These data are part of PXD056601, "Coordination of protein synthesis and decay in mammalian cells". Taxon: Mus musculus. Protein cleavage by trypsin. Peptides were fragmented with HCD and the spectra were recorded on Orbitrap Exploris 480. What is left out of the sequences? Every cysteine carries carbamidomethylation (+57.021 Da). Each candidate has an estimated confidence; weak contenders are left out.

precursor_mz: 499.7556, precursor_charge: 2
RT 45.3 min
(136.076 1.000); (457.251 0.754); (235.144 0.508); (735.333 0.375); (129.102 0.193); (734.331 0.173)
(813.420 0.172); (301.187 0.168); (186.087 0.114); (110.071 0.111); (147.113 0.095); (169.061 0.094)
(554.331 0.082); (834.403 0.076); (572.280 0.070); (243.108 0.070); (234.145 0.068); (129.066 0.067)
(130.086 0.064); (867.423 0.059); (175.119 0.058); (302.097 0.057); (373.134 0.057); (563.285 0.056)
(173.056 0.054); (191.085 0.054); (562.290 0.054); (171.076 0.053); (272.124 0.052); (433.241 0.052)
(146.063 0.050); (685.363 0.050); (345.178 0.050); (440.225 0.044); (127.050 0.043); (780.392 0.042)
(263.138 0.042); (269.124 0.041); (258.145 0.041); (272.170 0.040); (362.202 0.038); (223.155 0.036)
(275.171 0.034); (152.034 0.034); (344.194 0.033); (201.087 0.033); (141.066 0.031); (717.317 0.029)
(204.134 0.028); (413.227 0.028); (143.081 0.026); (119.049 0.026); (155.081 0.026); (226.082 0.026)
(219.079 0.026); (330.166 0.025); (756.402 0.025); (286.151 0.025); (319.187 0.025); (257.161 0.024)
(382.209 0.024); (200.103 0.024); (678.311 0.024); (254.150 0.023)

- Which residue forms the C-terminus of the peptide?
  Arginine, written R.

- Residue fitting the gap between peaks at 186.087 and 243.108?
  Delta = 57.021; match: glycine (G) (residue mass 57.021).

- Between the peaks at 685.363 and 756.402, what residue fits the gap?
  The spacing of 71.039 matches alanine (A), whose residue mass is 71.037.

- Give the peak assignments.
  169.061 b(2)-NH3, 175.119 y(1), 186.087 b(2), 226.082 b(3)-NH3, 243.108 b(3), 286.151 y(3)-NH3, 440.225 y(5)-NH3, 457.251 y(5), 572.280 y(6), 685.363 y(7), 756.402 y(8), 813.420 y(9)

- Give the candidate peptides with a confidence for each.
  #1 GQGALDPGGAR 0.99

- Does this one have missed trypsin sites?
  It has none.

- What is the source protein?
  Chromobox protein homolog 8 (Cbx8, Q9QXV1), residues 269 to 279; the same sequence is also encoded elsewhere (other genes: 1).